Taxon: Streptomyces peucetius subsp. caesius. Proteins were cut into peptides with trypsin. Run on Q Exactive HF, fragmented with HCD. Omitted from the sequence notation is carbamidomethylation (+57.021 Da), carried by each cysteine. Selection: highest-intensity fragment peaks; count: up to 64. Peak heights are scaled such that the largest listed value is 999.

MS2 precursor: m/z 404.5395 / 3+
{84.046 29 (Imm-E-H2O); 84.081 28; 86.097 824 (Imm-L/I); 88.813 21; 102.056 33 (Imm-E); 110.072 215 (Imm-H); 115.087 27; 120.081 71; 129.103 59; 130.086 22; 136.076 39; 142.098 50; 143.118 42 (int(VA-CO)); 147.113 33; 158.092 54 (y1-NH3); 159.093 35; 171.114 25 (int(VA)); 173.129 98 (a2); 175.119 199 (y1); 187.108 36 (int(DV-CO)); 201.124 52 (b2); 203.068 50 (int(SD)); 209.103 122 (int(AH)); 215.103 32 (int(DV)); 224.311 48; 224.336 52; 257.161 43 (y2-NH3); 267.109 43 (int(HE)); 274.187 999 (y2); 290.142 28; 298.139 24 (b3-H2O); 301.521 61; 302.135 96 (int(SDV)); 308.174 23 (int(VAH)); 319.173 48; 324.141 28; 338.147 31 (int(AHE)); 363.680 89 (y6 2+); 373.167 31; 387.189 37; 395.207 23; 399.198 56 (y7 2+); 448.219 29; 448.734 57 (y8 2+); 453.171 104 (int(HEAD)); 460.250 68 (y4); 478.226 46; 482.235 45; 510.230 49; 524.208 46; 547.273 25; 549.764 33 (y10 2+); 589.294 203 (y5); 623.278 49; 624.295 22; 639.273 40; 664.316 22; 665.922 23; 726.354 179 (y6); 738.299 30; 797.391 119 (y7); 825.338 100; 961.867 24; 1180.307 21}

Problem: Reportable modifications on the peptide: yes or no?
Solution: No, nothing to report.

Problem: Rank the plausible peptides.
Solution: ISDVAHEADVR
Conf.: 99%

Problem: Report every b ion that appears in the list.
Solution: b2.